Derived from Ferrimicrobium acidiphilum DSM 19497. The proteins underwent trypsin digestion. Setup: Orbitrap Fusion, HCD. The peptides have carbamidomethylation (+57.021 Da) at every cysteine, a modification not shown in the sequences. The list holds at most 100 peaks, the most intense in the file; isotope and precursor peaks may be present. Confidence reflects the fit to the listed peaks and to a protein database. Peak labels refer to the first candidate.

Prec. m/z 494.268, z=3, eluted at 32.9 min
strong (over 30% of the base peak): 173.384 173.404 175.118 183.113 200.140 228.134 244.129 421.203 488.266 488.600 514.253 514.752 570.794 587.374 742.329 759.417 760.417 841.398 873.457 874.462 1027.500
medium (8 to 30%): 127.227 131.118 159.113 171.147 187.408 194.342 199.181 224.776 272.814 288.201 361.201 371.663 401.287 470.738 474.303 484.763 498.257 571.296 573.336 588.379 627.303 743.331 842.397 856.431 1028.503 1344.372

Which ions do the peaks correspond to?
175.118 y1 | 361.201 y2 | 498.257 y3 | 627.303 y4 | 742.329 y5 | 371.663 y5++ | 841.398 y6 | 421.203 y6++ | 470.738 y7++ | 1027.500 y8 | 514.253 y8++ | 570.794 y9++ | 228.134 b2 | 200.140 a2 | 488.266 precursor-H2O+++ | 488.600 precursor-H2O+++ iso1 | 514.752 y8++ iso1 | 571.296 y9++ iso1 | 743.331 y5 iso1 | 842.397 y6 iso1 | 1028.503 y8 iso1

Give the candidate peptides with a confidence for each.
{"QVLLSVVDQ[Deamidated]HWR": 0.99}

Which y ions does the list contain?
y1, y2, y3, y4, y5, y6, y7, y8 and y9.

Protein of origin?
Protein translocase subunit SecA (secA, A0A0D8FVV7), residues 762 to 773.

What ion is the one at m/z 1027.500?
What appears at m/z 1027.500 is y8, namely the last 8 residues (SVVDQHWR), charge 1+.